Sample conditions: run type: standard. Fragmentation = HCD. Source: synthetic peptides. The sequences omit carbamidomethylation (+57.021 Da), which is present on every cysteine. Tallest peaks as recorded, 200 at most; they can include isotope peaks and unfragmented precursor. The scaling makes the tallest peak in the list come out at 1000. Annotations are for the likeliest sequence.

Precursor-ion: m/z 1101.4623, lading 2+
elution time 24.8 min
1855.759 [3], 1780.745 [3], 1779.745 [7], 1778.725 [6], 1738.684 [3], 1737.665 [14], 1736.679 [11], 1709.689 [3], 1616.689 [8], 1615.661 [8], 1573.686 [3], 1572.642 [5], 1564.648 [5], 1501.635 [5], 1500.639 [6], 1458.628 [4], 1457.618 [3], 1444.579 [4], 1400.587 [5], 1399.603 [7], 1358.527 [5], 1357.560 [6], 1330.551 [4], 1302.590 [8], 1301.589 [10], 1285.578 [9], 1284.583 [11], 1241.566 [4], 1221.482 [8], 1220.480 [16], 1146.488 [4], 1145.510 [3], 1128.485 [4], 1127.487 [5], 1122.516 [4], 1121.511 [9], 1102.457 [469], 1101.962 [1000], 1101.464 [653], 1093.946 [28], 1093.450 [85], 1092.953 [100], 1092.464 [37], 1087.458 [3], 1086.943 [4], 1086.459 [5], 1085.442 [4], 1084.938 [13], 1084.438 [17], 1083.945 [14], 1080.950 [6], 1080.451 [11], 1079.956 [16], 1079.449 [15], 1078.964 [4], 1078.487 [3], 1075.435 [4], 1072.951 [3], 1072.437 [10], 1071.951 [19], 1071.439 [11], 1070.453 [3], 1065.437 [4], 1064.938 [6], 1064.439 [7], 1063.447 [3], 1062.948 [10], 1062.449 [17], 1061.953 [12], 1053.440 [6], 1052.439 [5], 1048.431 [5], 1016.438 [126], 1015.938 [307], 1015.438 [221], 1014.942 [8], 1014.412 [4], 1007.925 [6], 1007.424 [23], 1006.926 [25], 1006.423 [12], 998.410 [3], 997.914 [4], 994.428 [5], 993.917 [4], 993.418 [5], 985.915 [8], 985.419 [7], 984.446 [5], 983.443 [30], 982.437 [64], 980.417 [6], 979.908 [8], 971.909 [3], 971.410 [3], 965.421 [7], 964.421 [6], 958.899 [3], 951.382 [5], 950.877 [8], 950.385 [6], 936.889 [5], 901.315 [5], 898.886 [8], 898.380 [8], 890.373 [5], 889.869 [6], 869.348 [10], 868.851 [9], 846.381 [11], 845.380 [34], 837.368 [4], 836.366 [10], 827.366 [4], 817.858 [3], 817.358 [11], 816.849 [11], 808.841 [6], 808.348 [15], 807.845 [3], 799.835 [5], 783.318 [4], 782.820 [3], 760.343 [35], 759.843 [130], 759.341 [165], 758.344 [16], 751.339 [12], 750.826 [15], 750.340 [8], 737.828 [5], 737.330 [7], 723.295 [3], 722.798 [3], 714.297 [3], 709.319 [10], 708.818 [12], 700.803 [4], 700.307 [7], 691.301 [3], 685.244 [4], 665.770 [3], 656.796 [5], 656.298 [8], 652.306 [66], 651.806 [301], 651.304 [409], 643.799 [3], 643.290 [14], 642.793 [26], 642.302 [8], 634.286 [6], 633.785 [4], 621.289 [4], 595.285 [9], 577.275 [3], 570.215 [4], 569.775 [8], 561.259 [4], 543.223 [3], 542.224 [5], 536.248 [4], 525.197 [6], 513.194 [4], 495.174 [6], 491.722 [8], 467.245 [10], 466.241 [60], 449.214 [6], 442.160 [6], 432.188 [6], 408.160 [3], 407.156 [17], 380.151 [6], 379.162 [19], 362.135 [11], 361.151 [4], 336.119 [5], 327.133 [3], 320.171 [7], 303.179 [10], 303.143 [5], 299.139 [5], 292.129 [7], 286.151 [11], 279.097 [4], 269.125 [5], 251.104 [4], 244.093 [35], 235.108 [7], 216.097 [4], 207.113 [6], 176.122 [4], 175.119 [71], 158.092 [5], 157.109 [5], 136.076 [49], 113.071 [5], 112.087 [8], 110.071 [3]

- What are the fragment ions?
  175.12,y_1
303.18,y_2
466.24,y_3
595.29,y_4
758.34,y_5
845.38,y_6
982.44,y_7
569.78,y_8²⁺
1301.59,y_9
651.30,y_9²⁺
708.82,y_10²⁺
759.34,y_11²⁺
816.85,y_12²⁺
898.38,y_13²⁺
979.91,y_14²⁺
1015.44,y_15²⁺
244.09,b_3
407.16,b_4
570.22,b_5
685.24,b_6
901.32,b_8
1220.48,b_10
1357.56,b_11
1444.58,b_12
722.80,b_12²⁺
1736.68,b_14
868.85,b_14²⁺
950.39,b_15²⁺
1014.41,b_16²⁺
157.11,y_1-H2O
158.09,y_1-NH3
286.15,y_2-NH3
449.21,y_3-NH3
577.28,y_4-H2O
827.37,y_6-H2O
964.42,y_7-H2O
965.42,y_7-NH3
1121.51,y_8-NH3
561.26,y_8-NH3²⁺
1284.58,y_9-NH3
642.30,y_9-H2O²⁺
642.79,y_9-NH3²⁺
1399.60,y_10-NH3
700.31,y_10-NH3²⁺
1500.64,y_11-NH3
750.34,y_11-H2O²⁺
750.83,y_11-NH3²⁺
1615.66,y_12-NH3
807.85,y_12-H2O²⁺
808.35,y_12-NH3²⁺
1778.73,y_13-NH3
889.87,y_13-NH3²⁺
971.41,y_14-NH3²⁺
1006.42,y_15-H2O²⁺
1006.93,y_15-NH3²⁺
1064.44,y_16-NH3²⁺
216.10,a_3
379.16,a_4
542.22,a_5
1092.46,p-H2O²⁺
1092.95,p-NH3²⁺
1101.46,p²⁺
207.11,internal AY-CO
235.11,internal AY
251.10,internal SY
279.10,internal YD
292.13,internal YQ
299.14,internal YY-CO
320.17,internal YR
327.13,internal YY
442.16,internal YYD
495.17,internal YDTD
513.19,internal DAYY
536.25,internal TDYR
110.07,immonium H
112.09,immonium R-NH3
136.08,immonium Y
176.12,y_1 isotope
408.16,b_4 isotope
467.25,y_3 isotope
543.22,a_5 isotope
643.29,y_9-NH3²⁺ isotope
651.81,y_9²⁺ isotope
652.31,y_9²⁺ 2nd isotope
700.80,y_10-NH3²⁺ isotope
709.32,y_10²⁺ isotope
723.30,b_12²⁺ isotope
759.84,y_11²⁺ isotope
760.34,y_11²⁺ 2nd isotope
817.36,y_12²⁺ isotope
817.86,y_12²⁺ 2nd isotope
846.38,y_6 isotope
869.35,b_14²⁺ isotope
890.37,y_13-NH3²⁺ isotope
898.89,y_13²⁺ isotope
971.91,y_14-NH3²⁺ isotope
980.42,y_14²⁺ isotope
983.44,y_7 isotope
984.45,y_7 2nd isotope
1007.42,y_15-NH3²⁺ isotope
1007.93,y_15-NH3²⁺ 2nd isotope
1015.94,y_15²⁺ isotope
1016.44,y_15²⁺ 2nd isotope
1064.94,y_16-NH3²⁺ isotope
1065.44,y_16-NH3²⁺ 2nd isotope
1093.45,p-NH3²⁺ isotope
1093.95,p-NH3²⁺ 2nd isotope
1101.96,p²⁺ isotope
1102.46,p²⁺ 2nd isotope
1122.52,y_8-NH3 isotope
1221.48,b_10 isotope
1285.58,y_9-NH3 isotope
1302.59,y_9 isotope
1501.64,y_11-NH3 isotope

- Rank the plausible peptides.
  GDAYYDTDYRHSYEYQR
Certainty: 0.99

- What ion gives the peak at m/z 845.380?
  m/z 845.380 corresponds to y_6, i.e. the last 6 residues (SYEYQR), charge 1+.

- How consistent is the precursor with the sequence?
  The calculated m/z comes out at 1101.4616, for an error of +0.6 ppm.

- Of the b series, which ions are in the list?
  b3, b4, b5, b6, b8, b10, b11, b12, b14, b15 and b16.

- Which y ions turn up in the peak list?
  y1, y2, y3, y4, y5, y6, y7, y8, y9, y10, y11, y12, y13, y14 and y15.